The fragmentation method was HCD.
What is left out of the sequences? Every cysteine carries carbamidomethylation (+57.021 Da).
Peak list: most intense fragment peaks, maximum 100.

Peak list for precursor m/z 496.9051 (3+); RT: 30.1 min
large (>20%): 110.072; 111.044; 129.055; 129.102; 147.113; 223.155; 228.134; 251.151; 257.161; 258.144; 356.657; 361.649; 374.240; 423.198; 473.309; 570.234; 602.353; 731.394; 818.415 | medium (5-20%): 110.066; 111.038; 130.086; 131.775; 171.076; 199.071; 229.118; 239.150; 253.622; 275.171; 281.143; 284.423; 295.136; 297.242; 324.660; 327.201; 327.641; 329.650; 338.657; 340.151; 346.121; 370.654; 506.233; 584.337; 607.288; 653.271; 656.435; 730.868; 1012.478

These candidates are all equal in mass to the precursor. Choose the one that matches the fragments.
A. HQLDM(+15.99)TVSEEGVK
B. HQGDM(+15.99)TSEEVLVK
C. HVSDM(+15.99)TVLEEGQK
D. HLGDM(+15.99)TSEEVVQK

Candidate D. Matched ions (b and y): 3 for A, 1 for B, 2 for C and 9 for D.

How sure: near certain, 99%
Labelled peaks:
m/z 110.072: H immonium
m/z 129.102: y1-H2O
m/z 130.086: y1-NH3
m/z 147.113: y1
m/z 223.155: a2
m/z 228.134: int. VQ
m/z 229.118: int. EV
m/z 251.151: b2
m/z 257.161: y2-H2O
m/z 258.144: y2-NH3
m/z 275.171: y2
m/z 327.201: int. VVQ
m/z 370.654: b7-H2O++
m/z 374.240: y3
m/z 423.198: b4
m/z 473.309: y4
m/z 506.233: b5-CH4SO
m/z 570.234: b5
m/z 584.337: y5-H2O
m/z 602.353: y5
m/z 607.288: b6-CH4SO
m/z 653.271: b6-H2O
m/z 731.394: y6